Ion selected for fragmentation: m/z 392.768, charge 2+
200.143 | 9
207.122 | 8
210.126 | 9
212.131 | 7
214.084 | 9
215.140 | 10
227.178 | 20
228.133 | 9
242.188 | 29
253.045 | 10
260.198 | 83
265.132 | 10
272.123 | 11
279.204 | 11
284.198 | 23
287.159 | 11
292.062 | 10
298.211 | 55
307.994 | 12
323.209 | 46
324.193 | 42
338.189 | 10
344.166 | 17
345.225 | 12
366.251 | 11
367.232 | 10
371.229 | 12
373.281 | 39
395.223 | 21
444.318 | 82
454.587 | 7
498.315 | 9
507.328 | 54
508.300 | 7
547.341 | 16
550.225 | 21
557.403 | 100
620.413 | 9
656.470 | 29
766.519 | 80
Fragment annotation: y2 260.198, y3 373.281, y4 444.318, y5 557.403, y5++ 279.204, y6 656.470, b2 228.133, y2-H2O 242.188, b2-H2O 210.126, b3-H2O 323.209, b3-NH3 324.193, b4-NH3 395.223, b5-H2O 507.328, b6-H2O 620.413, a2 200.143, VLA internal 284.198, LAL internal 298.211
Putative peptide: QVLALIK [0.99]
Mods: none
Formula: C37H69N9O9
Theoretical neutral mass: 783.5218 Da
Share of listed intensity explained: 66%
Cleavages seen: 5 of 6
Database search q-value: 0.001
Protein match: Cytochrome B pre-mRNA-processing protein 1 (CBP1, P07252)
Species: Saccharomyces cerevisiae

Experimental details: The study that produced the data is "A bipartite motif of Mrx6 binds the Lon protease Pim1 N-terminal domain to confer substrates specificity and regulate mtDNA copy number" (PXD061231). The origin of the sample is Saccharomyces cerevisiae. Experimental condition: material: mitochondria. Enzymatic digestion was performed using trypsin. MS instrument: impact II. Multiply charged fragments may be listed at their singly charged m/z, since the data were charge-deconvoluted.